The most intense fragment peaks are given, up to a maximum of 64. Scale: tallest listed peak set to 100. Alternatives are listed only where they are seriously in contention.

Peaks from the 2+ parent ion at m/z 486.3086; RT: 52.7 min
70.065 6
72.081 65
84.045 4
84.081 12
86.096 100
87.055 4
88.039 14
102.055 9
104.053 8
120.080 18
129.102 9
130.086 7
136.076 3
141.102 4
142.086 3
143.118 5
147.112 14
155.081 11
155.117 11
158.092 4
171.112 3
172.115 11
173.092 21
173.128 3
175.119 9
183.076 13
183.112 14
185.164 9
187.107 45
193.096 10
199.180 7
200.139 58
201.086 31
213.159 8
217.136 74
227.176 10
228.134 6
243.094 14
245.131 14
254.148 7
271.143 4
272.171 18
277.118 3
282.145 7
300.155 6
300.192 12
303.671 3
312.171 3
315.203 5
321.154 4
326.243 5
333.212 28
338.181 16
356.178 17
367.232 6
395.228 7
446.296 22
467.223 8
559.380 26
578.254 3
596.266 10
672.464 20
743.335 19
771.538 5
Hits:
1. EAVLLLK[Carboxymethyl]K	75%
2. something unlisted	25%
Observed mass: 970.603 Da
Fragment assignments: 147.112 y1+ +K, 333.212 y2+ +K[Carboxymethyl], 446.296 y3+ +L, 559.380 y4+ +L, 672.464 y5+ +L, 771.538 y6+ +V, 201.086 b2+ +EA, 300.155 b3+ +V, 129.102 y1-H2O+, 130.086 y1-NH3+, 315.203 y2-H2O+, 183.076 b2-H2O+, 282.145 b3-H2O+, 395.228 b4-H2O+, 102.055 a1+, 173.092 a2+, 143.118 internal AV-CO, 171.112 internal AV, 185.164 internal VL-CO, 199.180 internal LL-CO, 213.159 internal VL, 227.176 internal LL, 300.192 internal LK[Carboxymethyl], 326.243 internal VLL, 72.081 imm(V), 84.045 imm(E-H2O), 84.081 imm(K-NH3), 86.096 imm(L/I)

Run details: The study covers Caenorhabditis elegans and Homo sapiens. The proteins underwent trypsin digestion. Instrument used: Q Exactive HF. Fragmentation used: HCD.